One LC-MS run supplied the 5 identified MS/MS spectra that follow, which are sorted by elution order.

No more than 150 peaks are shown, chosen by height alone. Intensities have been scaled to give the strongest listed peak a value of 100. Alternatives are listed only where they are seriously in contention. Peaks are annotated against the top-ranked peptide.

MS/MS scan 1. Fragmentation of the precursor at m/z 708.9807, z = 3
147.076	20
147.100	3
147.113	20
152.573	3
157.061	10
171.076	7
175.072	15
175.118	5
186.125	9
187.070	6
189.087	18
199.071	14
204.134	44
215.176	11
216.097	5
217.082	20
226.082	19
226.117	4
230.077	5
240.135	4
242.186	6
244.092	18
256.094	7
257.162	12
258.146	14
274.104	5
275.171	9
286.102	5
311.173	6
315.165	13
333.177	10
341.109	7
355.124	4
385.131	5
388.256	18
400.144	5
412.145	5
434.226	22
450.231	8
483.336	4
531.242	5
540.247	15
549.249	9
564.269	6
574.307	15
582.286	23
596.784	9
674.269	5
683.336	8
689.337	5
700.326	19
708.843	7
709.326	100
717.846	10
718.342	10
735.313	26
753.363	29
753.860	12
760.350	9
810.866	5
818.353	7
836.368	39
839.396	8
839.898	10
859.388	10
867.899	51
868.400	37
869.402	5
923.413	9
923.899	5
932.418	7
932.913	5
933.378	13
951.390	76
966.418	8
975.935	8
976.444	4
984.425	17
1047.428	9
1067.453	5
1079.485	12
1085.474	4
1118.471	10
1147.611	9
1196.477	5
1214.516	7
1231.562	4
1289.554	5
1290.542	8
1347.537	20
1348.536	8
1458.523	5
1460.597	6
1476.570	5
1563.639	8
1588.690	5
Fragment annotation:
y1+ +K 147.113
y2+ +Q 275.171
y3+ +L 388.256
y10+ 1147.611
y10++ 574.307
y12++ +N(+0.98)D 689.337
y13++ +G 717.846
y14++ +A 753.363
y16++ +GD 839.396
y17++ +G 867.899
y18++ +E 932.418
y19++ +S 975.935
b2+ +SS 175.072
y2-H2O+ 257.162
y2-NH3+ 258.146
y17-NH3++ 859.388
y18-H2O++ 923.413
y18-NH3++ 923.899
b2-H2O+ 157.061
b3-H2O+ 244.092
a2+ 147.076
GGD internal 230.077
SEG-H2O internal 256.094
SEG internal 274.104
y13++ M+1 718.342
y14++ M+1 753.860
y16++ M+1 839.898
y17++ M+1 868.400
y18++ M+1 932.913
y19++ M+1 976.444
Best candidate: SSSEGGDAGN(+0.98)DTRNTTADLQK [high]
Calculated mass: 2123.9203 Da
Bond coverage: 11 of 20
From protein: Hepatoma-derived growth factor-related protein 3 (Hdgfl3, Q9JMG7)
Observed mass: 2123.920 Da

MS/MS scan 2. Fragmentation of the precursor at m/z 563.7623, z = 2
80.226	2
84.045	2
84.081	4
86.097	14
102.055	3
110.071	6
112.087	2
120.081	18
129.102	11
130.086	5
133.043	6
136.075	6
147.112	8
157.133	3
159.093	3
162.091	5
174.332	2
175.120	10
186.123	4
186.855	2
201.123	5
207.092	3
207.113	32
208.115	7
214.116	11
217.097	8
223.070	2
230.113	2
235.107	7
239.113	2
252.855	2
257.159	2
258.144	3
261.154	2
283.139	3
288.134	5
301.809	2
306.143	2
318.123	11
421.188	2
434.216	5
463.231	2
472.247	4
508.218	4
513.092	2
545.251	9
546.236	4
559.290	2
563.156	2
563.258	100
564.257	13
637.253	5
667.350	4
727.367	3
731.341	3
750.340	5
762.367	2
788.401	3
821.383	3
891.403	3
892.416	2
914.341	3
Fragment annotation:
y1+ +K 147.112
y2+ +N 261.154
y3+ +C(+57.02) 421.188
y4+ +S 508.218
y5+ +E 637.253
y6+ +I 750.340
y7+ +A 821.383
b2+ +FS 235.107
b3+ +A 306.143
y1-H2O+ 129.102
y1-NH3+ 130.086
b2-H2O+ 217.097
b3-H2O+ 288.134
b5-H2O+ 472.247
a2+ 207.113
SAA internal 230.113
imm. E-H2O 84.045
imm. K-NH3 84.081
imm. L/I 86.097
imm. E 102.055
imm. F 120.081
imm. C(cam) 133.043
a2+ M+1 208.115
Best candidate: FSAAIESC(+57.02)NK [very high]
Calculated mass: 1125.5125 Da
Bond coverage: 8 of 9
From protein: Peptidyl-prolyl cis-trans isomerase FKBP4 (Fkbp4, P30416)
Observed mass: 1125.510 Da

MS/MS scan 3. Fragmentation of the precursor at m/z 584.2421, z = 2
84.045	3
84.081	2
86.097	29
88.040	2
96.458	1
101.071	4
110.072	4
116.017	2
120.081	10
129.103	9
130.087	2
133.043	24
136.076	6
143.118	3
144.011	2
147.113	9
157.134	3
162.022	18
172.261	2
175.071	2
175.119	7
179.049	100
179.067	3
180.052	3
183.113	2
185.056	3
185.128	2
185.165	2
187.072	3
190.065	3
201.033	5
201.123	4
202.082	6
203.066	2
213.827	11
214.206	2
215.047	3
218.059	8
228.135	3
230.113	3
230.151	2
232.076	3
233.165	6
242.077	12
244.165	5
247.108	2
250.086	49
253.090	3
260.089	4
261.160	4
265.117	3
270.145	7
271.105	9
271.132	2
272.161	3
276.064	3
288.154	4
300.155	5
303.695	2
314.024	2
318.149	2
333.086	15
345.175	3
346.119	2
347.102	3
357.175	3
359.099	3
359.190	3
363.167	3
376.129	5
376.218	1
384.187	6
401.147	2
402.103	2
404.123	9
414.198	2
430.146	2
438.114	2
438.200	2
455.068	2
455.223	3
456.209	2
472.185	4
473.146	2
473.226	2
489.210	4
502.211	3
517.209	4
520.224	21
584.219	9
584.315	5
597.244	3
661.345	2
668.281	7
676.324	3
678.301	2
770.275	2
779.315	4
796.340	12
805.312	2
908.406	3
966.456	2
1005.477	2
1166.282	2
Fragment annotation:
y1+ +C(+57.02) 179.049
y2+ +A 250.086
y3+ +L 363.167
b2+ +GC(+57.02) 218.059
b3+ +D 333.086
b4+ +A 404.123
b5+ +L 517.209
b8+ +NSS 805.312
y2-H2O+ 232.076
a2+ 190.065
a4+ 376.129
a5+ 489.210
SSL-H2O internal 270.145
SLA internal 272.161
SSL internal 288.154
DAL internal 300.155
C(+57.02)DA internal 347.102
SSLA internal 359.190
DALN internal 414.198
imm. L/I 86.097
imm. D 88.040
imm. C(cam) 133.043
y1+ M+1 180.052
Best candidate: GC(+57.02)DALNSSLAC(+57.02) [very high]
Calculated mass: 1166.4696 Da
Bond coverage: 7 of 10
From protein: Phosducin (Pdc, Q9QW08)
Observed mass: 1166.470 Da

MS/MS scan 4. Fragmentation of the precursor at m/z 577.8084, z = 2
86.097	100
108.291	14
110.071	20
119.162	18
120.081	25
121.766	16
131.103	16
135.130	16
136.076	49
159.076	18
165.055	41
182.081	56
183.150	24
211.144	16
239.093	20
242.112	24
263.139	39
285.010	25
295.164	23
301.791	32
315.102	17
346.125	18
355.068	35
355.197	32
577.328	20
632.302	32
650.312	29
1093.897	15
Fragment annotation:
y1+ +Y 182.081
y2+ +I 295.164
b2+ +SA 159.076
b6+ 650.312
b3-H2O+ 242.112
b4-H2O+ 355.197
b6-H2O+ 632.302
PI-CO internal 183.150
PI internal 211.144
imm. L/I 86.097
imm. Y 136.076
Best candidate: SATIYNPIIY [high]
Calculated mass: 1153.6019 Da
Bond coverage: 4 of 9
Observed mass: 1153.602 Da

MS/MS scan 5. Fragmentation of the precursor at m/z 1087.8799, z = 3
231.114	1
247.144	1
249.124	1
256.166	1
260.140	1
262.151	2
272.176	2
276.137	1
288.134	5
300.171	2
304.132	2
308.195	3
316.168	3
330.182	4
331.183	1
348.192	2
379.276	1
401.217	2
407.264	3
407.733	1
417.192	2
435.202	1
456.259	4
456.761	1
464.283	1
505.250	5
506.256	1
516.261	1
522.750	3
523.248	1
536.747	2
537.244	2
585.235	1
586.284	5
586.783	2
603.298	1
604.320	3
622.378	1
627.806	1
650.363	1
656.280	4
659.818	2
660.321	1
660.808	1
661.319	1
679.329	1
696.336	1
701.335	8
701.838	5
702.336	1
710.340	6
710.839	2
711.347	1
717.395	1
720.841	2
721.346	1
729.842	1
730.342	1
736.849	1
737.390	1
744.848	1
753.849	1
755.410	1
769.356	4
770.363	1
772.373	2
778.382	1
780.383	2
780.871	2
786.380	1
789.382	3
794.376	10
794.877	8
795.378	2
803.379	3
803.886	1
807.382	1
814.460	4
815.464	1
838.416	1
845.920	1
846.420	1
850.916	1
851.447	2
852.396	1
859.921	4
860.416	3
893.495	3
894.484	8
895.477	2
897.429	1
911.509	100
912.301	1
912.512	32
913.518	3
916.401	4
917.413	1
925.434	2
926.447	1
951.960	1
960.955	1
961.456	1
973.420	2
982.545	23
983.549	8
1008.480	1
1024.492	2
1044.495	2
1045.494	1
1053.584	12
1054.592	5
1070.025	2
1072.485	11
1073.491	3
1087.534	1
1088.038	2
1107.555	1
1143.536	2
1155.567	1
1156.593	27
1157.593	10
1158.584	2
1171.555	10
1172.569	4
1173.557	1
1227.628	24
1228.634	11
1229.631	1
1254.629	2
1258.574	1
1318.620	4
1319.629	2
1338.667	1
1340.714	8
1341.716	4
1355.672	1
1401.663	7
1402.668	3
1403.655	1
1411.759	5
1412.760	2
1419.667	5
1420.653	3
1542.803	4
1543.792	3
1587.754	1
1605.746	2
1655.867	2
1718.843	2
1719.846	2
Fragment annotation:
y2+ +SR 262.151
y4+ +GW 505.250
y5+ +V 604.320
y6+ +L 717.395
y7+ +P 814.460
y7++ 407.733
y8+ +P 911.509
y8++ 456.259
y9+ +A 982.545
y10+ +A 1053.584
b5+ 585.235
b6+ +A 656.280
b7+ +I 769.356
y8-H2O+ 893.495
y8-NH3+ 894.484
b13-H2O++ 679.329
b14-H2O++ 772.373
VM internal 231.114
FT internal 249.124
ALA internal 256.166
TW-CO internal 260.140
TW internal 288.134
PPL internal 308.195
AIM internal 316.168
PPLV internal 407.264
WVM internal 417.192
FTW internal 435.202
PPLVG internal 464.283
PPLVGW internal 650.363
y8++ M+1 456.761
y4+ M+1 506.256
b7+ M+1 770.363
y7+ M+1 815.464
y8+ M+1 912.512
y8+ M+2 913.518
y9+ M+1 983.549
y10+ M+1 1054.592
Best candidate: FGENHAIMGVAFTWVMALAC(+57.02)AAPPLVGWSR with an M+2 precursor [high]
Calculated mass: 3258.5929 Da
Bond coverage: 11 of 29
From protein: Rhodopsin (RHO, P02699)
Observed mass: 3260.618 Da (M+2 peak)

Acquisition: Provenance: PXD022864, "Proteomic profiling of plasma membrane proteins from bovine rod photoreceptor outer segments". Species in the dataset: Bos taurus and Mus musculus. The sample: material: retina serial section; section number: 5. Protein cleavage by trypsin. Acquisition: HCD on Q Exactive HF.